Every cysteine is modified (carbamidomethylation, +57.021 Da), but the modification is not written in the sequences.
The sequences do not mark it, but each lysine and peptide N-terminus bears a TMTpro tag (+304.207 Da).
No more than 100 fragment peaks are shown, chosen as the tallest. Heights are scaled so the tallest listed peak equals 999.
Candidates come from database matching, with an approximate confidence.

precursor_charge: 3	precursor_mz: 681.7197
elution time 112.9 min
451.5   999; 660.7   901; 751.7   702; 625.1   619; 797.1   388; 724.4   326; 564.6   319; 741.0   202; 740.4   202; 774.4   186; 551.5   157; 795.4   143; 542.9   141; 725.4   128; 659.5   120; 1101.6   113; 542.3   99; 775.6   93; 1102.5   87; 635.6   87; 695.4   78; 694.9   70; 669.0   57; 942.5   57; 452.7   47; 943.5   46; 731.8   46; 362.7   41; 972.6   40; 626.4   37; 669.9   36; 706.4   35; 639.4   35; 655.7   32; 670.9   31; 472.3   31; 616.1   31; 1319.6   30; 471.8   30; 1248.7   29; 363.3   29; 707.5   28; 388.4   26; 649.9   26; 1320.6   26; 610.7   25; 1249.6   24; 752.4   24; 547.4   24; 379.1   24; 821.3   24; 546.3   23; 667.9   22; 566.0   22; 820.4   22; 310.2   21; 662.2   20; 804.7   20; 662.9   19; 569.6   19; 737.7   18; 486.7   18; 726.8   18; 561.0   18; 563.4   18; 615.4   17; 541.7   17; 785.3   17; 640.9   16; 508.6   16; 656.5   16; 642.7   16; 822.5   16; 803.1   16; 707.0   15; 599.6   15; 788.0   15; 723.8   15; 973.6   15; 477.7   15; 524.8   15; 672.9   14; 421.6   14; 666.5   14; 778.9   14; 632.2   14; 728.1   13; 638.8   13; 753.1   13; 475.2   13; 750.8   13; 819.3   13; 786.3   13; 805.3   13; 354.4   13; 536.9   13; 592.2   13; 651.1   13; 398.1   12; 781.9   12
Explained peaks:
451.5 y1
564.6 y2
724.4 y3
362.7 y3(2+)
795.4 y4
942.5 y5
471.8 y5(2+)
635.6 y8(2+)
659.5 b4
774.4 b5
972.6 b7
1101.6 b8
551.5 b8(2+)
1248.7 b9
625.1 b9(2+)
1319.6 b10
660.7 b10(2+)
740.4 b11(2+)
797.1 b12(2+)
546.3 y2-H2O
547.4 y2-NH3
706.4 y3-H2O
626.4 y8-H2O(2+)
542.3 b3-H2O or b8-H2O(2+)
725.4 y3 iso1
775.6 b5 iso1
973.6 b7 iso1
1102.5 b8 iso1
1249.6 b9 iso1
1320.6 b10 iso1
Candidate sequences:
1) ALAVDPTEFACLK, almost certain, 99%
Chemical formula: C80[13C]14H153N17[15N]4O26S
Calculated monoisotopic mass: 2042.1367 Da
Precursor error: +0.3 ppm
Intensity explained: 68%
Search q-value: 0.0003
Neutral mass: 2042.137 Da
Order not shown by the fragments: A1-V4, P6-T7

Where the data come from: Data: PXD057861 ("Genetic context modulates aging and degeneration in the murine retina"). The analysed material came from Mus musculus. The sample: material: retina; mixed conditions: nine mouse strains at 4, 12 and 18 months, both sexes, plus pooled carrier channel. Enzymatic digestion was performed using trypsin. Instrument: Orbitrap Eclipse, CID. MS2 resolution: low (0.5 m/z tolerance).